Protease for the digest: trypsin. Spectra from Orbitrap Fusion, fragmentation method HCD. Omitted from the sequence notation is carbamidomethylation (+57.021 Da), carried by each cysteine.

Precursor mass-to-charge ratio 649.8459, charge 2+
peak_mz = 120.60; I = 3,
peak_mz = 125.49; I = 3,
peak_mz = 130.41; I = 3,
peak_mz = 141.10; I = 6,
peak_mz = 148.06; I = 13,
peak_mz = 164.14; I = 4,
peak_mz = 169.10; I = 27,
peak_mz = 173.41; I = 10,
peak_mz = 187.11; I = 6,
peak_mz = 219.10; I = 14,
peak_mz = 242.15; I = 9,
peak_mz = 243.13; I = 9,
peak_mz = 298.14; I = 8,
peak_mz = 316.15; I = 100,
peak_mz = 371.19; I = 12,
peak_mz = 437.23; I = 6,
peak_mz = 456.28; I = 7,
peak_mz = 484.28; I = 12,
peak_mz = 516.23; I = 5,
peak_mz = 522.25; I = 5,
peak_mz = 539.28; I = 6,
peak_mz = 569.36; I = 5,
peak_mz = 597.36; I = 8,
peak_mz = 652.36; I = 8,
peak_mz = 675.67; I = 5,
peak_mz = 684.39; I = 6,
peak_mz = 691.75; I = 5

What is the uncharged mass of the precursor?
The m/z less the proton mass (1.00728), all multiplied by 2, is 1297.677 Da.

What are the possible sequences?
GALELLSVAEPAE - 99%

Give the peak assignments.
| m/z | ion |
|---|---|
| 141.10 | int PA-CO |
| 148.06 | y1 |
| 169.10 | int PA |
| 187.11 | int SV |
| 219.10 | y2 |
| 242.15 | b3 |
| 243.13 | int LE |
| 298.14 | y3-H2O |
| 316.15 | y3 |
| 371.19 | b4 |
| 456.28 | a5 |
| 484.28 | b5 |
| 516.23 | y5 |
| 569.36 | a6 |
| 597.36 | b6 |
| 684.39 | b7 |

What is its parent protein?
Porphobilinogen deaminase (hemC, A0A0D8FWX1), residues 285 to 297.

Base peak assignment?
m/z 316.15 is due to y3, that is, the last 3 residues (PAE), charge 1+.

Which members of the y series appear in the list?
y1, y2, y3 and y5.

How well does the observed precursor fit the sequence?
Using the theoretical m/z of 649.8456, one obtains an error of +0.5 ppm.